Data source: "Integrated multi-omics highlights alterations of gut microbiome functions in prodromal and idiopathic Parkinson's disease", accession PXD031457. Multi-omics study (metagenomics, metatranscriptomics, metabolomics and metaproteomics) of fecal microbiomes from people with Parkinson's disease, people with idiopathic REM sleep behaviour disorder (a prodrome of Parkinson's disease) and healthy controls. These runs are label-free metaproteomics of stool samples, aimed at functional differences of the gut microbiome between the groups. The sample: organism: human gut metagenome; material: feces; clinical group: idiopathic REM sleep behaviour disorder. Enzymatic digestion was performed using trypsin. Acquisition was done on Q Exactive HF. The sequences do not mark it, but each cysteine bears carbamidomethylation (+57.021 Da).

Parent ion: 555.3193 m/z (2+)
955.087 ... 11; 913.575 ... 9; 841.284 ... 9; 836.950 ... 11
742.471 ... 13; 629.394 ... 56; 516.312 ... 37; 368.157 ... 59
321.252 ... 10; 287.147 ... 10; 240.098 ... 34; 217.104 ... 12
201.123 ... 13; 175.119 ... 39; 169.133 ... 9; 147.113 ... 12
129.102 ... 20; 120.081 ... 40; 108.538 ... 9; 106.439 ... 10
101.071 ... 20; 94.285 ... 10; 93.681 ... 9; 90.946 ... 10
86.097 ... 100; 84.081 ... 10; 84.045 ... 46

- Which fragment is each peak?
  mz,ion
84.045,a1
86.097,imm L/I
101.071,imm Q
175.119,y1
240.098,b2
368.157,b3
516.312,y4
629.394,y5
742.471,y6

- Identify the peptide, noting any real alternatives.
  (-17.03)-QQQLIEIVR
P(correct): 99%

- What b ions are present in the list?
  b2 and b3.

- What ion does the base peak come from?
  That peak, m/z 86.097, is imm L/I: the immonium ion of leucine or isoleucine.

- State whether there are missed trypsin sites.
  Zero missed sites.

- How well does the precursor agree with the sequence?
  The calculated m/z comes out at 555.3193, for an error of 0.0 ppm.